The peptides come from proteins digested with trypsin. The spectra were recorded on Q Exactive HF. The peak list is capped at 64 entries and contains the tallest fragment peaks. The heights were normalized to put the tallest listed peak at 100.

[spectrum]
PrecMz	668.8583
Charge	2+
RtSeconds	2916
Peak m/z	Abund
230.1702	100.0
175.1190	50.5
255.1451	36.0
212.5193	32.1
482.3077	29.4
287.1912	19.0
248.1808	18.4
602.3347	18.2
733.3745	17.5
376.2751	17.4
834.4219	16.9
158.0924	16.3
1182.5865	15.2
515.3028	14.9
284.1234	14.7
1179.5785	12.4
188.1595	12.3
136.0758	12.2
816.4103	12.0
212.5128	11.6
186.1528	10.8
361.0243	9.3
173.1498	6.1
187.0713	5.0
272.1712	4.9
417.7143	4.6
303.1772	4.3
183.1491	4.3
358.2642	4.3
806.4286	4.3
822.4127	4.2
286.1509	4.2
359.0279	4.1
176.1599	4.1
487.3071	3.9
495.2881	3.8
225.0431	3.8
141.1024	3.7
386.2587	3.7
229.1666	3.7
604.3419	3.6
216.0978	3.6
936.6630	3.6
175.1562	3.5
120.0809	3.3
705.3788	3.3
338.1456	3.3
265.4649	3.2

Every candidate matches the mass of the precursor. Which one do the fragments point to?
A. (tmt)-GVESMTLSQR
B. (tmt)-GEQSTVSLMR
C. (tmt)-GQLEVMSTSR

(tmt)-GVESMTLSQR, choice A. Count the b and y ions that match: 10 for A, 3 for B and 2 for C.

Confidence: 0.99
Matched peaks: 175.1190 [y1+], 303.1772 [y2+], 604.3419 [y5+], 822.4127 [y7+], 287.1912 [b1+], 386.2587 [b2+], 515.3028 [b3+], 602.3347 [b4+], 733.3745 [b5+], 834.4219 [b6+], 158.0924 [y1-NH3+], 286.1509 [y2-NH3+], 816.4103 [b6-H2O+], 358.2642 [a2+], 487.3071 [a3+], 705.3788 [a5+], 806.4286 [a6+], 230.1702 [whole tag]